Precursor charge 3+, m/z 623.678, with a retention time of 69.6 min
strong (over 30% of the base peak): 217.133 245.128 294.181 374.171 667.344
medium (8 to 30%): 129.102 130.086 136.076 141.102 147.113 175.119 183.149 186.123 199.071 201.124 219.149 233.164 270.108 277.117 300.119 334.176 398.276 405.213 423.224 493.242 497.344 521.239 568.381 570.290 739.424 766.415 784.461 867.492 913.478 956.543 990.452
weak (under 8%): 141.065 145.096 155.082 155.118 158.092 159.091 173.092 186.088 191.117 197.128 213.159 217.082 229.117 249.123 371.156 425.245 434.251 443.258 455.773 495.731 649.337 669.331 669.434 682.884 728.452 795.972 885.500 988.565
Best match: (cam)-KLVVATDTAFVPFEFK (70%); else K(cam)LVVATDTAFVPFEFK (20%)
The peaks do not settle the modification site.
Protein: Glutamine-binding periplasmic protein (glnH, P0AEQ5) | Position in protein: 26-41 | Protein's organism: Escherichia coli
What each peak is, assuming the first:
- y1-H2O+, 129.10
- y1-NH3+, 130.09
- b2-H2O++, 141.10
- int(AT-CO), 145.10
- y1+, 147.11
- int(AT-H2O), 155.08
- int(AT), 173.09
- b1+, 186.12
- int(VP), 197.13
- int(TD-H2O), 199.07
- int(LV), 213.16
- int(TD), 217.08
- int(PF-CO), 217.13
- int(PF), 245.13
- int(FE-CO), 249.12
- int(FE), 277.12
- y2+, 294.18
- y5++, 334.18
- int(PFE), 374.17
- b3+, 398.28
- y3-H2O+, 405.21
- y3+, 423.22
- b8-H2O++, 434.25
- b8++, 443.26
- b4+, 497.34
- int(PFEF), 521.24
- b5+, 568.38
- y4+, 570.29
- y5-H2O+, 649.34
- y5+, 667.34
- b6+, 669.43
- y6+, 766.42
- b7+, 784.46
- b8-H2O+, 867.49
- b8+, 885.50
- y7+, 913.48
- b9+, 956.54

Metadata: The specimen is from Escherichia coli. Protease: trypsin. Note that the data were acquired on Q Exactive with HCD fragmentation.